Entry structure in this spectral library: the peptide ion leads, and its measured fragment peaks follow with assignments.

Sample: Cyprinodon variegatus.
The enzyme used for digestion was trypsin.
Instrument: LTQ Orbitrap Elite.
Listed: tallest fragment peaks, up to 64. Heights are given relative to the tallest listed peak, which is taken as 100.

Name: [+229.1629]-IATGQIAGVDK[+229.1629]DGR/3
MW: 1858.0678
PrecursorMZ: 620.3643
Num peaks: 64
101.071 6 immonium Q
110.071 3
112.087 3 immonium R-NH3
158.092 4 y1-NH3
173.092 4
173.149 5
175.119 8 y1
186.087 4
186.153 5
188.160 3
230.170 64 whole tag
232.140 37 y2
251.248 61
253.242 66
255.249 100
255.261 52
257.255 45
257.268 31
261.268 24
287.135 4 internal-TGQ
315.259 16 a1
319.280 5
343.254 14 b1
376.275 8
414.291 11 b2
445.760 3
473.292 4
488.274 3 y7++
515.302 6
515.339 7 b3
549.309 5
570.381 11
572.324 4
572.360 13 b4
589.387 9
643.397 5
671.393 4
672.425 9 a5
700.418 29 b5
704.424 15 y4
733.393 4
744.412 3
802.426 4 y5-NH3
813.504 3 b6
815.449 4
819.447 3 y5
851.978 5
868.459 3
884.540 4 b7
958.514 6 y7-NH3
965.505 6
975.542 9 y7
1029.548 6 y8-NH3
1046.580 16 y8
1159.663 3 y9
1175.686 10
1344.733 3 y11
1361.703 4
1445.780 6 y12
1516.817 13 y13
1545.807 4
1548.852 4
1703.954 21
1859.068 23 prec
How sure: 0.99